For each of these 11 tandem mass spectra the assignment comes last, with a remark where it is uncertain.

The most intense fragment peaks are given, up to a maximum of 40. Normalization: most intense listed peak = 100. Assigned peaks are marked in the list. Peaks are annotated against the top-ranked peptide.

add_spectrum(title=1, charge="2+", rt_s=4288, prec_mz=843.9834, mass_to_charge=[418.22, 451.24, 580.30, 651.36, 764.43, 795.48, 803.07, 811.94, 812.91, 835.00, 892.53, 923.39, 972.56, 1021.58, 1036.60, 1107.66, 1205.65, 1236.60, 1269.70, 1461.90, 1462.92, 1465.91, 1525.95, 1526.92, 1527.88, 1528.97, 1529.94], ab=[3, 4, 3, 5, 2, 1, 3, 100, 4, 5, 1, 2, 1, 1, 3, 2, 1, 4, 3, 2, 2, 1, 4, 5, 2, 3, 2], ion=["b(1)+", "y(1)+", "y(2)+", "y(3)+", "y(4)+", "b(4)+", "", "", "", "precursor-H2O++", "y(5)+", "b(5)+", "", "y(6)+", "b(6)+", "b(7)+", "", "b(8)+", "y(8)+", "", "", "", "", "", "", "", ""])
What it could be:
#1 [TMTpro]-LTM[Oxidation]EQIAEK[TMTpro] 99%
Molecular formula: C61[13C]14H129N13[15N]4O23S

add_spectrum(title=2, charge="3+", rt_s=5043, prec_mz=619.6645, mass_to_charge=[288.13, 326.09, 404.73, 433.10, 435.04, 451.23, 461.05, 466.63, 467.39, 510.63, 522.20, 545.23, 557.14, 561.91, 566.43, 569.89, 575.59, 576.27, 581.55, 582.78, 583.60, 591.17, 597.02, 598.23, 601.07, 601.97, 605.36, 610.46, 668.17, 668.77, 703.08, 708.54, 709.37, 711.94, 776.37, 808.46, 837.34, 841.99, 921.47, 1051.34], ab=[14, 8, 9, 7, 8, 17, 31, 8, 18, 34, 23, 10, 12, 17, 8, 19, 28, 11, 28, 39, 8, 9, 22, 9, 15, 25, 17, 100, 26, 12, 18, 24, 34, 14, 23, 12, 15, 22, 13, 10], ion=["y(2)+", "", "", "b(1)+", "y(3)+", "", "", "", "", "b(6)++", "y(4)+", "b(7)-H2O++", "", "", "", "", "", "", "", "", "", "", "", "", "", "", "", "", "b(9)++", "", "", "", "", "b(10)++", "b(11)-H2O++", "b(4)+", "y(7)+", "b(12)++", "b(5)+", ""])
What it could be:
#1 [TMTpro]-QM[Oxidation]DIIVSEVSM[Oxidation]IR 90%
Molecular formula: C72[13C]7H138N18[15N]2O26S2

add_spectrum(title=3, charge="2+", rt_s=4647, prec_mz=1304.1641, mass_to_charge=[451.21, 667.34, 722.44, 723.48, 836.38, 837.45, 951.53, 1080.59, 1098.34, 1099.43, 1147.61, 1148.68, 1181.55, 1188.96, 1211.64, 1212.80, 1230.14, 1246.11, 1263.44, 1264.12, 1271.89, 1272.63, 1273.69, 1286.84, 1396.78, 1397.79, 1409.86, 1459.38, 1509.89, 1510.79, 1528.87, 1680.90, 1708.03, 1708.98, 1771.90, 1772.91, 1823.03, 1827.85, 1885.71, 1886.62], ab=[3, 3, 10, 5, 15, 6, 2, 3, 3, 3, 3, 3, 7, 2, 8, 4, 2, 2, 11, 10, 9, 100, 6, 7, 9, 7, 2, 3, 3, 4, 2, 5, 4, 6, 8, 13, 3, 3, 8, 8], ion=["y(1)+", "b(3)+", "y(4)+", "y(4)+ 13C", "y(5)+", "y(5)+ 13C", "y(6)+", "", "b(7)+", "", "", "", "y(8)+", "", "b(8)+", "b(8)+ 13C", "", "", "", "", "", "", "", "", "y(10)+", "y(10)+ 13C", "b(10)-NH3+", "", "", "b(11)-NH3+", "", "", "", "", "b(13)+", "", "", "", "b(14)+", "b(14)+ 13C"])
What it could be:
#1 [TMTpro]-QFSNM[Oxidation]GLLSQTEDNPSSK[TMTpro] 99%
Molecular formula: C98[13C]14H181N25[15N]4O39S

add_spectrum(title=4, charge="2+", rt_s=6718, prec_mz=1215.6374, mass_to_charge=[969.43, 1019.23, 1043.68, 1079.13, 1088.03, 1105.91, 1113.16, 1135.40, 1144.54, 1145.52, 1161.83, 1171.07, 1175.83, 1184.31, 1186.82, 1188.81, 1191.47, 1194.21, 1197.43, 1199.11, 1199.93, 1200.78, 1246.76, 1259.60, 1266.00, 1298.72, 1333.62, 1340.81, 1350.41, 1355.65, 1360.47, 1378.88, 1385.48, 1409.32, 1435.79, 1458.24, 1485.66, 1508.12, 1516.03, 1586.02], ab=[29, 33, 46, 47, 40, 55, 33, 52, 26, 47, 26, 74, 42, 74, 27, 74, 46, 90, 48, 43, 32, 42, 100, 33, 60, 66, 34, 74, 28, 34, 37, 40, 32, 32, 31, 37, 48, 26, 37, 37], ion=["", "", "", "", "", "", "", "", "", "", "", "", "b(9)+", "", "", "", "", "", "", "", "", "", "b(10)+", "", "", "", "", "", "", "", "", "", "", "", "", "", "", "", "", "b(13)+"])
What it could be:
#1 [TMTpro]-GPSENGELSAPLELGSLVNGVS 60%

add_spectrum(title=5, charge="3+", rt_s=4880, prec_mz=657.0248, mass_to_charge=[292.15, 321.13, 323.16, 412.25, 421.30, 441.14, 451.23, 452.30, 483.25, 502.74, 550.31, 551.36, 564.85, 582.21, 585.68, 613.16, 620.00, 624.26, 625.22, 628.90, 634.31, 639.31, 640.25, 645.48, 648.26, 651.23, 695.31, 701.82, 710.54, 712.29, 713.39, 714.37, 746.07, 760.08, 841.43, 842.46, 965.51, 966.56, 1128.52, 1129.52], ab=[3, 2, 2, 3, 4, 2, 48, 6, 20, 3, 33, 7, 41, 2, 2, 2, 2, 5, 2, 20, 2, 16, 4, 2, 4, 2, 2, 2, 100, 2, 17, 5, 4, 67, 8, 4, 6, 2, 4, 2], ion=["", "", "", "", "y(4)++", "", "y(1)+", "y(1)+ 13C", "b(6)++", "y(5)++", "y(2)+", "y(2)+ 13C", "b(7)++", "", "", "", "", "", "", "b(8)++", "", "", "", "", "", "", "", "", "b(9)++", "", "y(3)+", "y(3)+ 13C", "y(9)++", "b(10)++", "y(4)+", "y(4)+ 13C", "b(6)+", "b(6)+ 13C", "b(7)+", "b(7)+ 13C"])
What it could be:
#1 [TMTpro]-SSPEM[Oxidation]LYQYVK[TMTpro] 99%
Molecular formula: C77[13C]14H143N15[15N]4O26S

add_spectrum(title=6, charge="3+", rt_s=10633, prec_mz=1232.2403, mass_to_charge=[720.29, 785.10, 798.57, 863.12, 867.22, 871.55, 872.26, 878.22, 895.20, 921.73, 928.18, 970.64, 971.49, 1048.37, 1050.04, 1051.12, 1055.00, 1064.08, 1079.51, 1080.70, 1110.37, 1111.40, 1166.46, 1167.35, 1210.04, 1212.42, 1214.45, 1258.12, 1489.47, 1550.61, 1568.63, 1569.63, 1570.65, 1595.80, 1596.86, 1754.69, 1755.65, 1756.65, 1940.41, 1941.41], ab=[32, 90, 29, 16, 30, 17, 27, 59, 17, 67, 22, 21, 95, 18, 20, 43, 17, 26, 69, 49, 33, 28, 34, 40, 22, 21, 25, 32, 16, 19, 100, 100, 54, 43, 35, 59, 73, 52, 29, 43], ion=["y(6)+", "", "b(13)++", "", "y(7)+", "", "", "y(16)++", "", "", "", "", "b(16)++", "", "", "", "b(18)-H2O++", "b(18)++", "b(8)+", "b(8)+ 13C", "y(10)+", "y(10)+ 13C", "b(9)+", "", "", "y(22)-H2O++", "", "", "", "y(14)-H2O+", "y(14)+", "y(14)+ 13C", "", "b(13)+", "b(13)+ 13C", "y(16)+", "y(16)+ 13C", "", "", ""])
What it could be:
#1 [TMTpro]-SPASTFALSSQDVM[Oxidation]VVGEPTLM[Oxidation]GGEFGDEDER 90%
Molecular formula: C150[13C]7H245N37[15N]2O59S2

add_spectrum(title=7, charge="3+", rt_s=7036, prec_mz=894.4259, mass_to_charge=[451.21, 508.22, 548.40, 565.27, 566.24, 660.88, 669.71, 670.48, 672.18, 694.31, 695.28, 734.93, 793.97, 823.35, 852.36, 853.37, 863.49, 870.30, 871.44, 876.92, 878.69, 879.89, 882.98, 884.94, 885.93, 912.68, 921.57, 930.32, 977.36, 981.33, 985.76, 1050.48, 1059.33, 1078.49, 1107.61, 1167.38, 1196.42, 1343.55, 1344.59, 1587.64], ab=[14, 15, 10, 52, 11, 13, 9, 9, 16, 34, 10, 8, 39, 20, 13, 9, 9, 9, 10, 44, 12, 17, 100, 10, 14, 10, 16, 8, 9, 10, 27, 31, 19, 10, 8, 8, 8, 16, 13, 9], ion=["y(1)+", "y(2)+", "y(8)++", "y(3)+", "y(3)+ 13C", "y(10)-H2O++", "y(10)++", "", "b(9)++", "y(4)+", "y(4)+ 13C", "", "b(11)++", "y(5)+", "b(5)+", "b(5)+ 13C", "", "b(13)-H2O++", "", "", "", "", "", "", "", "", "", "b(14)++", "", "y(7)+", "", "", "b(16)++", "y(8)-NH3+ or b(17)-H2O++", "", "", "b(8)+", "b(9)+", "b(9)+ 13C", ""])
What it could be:
#1 [TMTpro]-SAQNFDDNFNENGTEEGGK[TMTpro] 99%
Molecular formula: C100[13C]14H171N27[15N]4O43

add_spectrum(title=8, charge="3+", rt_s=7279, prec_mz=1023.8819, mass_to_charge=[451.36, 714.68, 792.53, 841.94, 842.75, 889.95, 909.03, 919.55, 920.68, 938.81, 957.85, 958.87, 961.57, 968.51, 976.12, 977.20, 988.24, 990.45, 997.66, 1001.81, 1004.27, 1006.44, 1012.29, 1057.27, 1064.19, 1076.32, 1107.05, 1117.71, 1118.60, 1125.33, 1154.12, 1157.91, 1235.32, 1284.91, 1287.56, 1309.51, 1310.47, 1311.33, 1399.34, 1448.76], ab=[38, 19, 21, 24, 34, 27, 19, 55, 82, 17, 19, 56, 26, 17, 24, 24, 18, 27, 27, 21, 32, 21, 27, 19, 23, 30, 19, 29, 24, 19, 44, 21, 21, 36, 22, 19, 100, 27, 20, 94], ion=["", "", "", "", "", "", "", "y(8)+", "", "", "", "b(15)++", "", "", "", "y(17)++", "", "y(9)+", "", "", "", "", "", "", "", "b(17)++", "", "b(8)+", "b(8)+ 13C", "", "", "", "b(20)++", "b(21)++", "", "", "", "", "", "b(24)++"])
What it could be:
#1 [TMTpro]-GSDIIVDLEVTLEEVYAGNFVEVVR 90%
Molecular formula: C132[13C]7H222N30[15N]2O45

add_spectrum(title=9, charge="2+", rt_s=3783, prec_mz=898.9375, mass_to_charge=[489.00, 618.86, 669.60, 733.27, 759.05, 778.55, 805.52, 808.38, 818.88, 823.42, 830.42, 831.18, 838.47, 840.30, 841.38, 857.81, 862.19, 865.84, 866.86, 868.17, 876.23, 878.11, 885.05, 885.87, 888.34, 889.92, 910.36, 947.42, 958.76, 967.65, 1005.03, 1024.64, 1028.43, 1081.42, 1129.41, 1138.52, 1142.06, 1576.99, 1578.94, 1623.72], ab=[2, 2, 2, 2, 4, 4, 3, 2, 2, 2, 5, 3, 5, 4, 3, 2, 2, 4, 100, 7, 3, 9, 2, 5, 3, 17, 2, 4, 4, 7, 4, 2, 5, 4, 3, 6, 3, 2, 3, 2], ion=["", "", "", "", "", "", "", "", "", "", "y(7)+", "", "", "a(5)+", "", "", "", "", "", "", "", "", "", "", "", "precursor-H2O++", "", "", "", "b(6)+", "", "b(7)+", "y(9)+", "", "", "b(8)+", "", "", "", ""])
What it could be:
#1 [TMTpro]-TM[Oxidation]TDVVGNPEEER 90%
Molecular formula: C67[13C]7H122N18[15N]2O29S

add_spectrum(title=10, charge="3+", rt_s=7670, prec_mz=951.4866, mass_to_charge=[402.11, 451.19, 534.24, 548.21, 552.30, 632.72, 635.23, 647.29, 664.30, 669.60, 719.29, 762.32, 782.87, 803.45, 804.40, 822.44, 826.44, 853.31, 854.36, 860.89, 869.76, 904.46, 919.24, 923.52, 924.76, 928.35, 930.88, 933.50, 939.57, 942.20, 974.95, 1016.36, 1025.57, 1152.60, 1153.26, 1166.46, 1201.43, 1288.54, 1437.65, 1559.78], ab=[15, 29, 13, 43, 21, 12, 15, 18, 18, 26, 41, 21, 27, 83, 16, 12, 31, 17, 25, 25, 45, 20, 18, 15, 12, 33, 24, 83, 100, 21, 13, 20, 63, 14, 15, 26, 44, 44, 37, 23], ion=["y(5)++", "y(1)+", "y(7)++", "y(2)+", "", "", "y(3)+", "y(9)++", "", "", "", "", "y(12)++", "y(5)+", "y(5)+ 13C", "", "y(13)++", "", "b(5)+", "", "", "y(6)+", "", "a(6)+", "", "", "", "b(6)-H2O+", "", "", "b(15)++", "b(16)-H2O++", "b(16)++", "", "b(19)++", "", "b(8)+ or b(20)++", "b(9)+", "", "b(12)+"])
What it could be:
#1 [TMTpro]-YTPTSPSYSPSSPEYTPASPK[TMTpro] 99%
Molecular formula: C117[13C]14H196N24[15N]4O42

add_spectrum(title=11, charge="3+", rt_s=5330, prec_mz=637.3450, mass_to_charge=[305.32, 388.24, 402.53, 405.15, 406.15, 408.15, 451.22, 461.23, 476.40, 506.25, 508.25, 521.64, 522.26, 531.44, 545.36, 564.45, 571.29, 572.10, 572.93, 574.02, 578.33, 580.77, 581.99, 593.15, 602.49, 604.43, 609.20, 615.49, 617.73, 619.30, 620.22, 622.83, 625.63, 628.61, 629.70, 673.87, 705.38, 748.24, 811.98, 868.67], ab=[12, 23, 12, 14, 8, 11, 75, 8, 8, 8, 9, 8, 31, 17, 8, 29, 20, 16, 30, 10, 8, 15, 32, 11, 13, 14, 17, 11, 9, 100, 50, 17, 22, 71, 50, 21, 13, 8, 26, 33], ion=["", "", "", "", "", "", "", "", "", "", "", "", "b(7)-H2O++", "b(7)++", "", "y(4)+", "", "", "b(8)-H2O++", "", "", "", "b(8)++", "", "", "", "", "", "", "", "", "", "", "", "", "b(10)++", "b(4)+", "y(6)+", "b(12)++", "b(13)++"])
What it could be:
#1 [TMTpro]-TVAEVQETLAEM[Oxidation]IR 90%
Molecular formula: C75[13C]7H141N19[15N]2O28S

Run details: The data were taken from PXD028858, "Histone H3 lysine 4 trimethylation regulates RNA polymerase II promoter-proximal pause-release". The sample analysed here came from Mus musculus. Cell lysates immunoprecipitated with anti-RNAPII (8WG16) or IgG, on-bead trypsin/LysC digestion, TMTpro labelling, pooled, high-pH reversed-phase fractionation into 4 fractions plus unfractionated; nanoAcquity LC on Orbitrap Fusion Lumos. The sample: strain: E14 embryonic stem cells, DPY30-mAID; material: cells; extract: immunoprecipitate; mixed conditions: vehicle (DMSO) 0 h and auxin 8 h; anti-RNA polymerase II and IgG control pull-downs. Proteolytic enzyme: trypsin. The peptide ions were fragmented by CID; the mass spectrometer was Orbitrap Fusion Lumos. The fragment scans are low resolution (about ±0.5 m/z).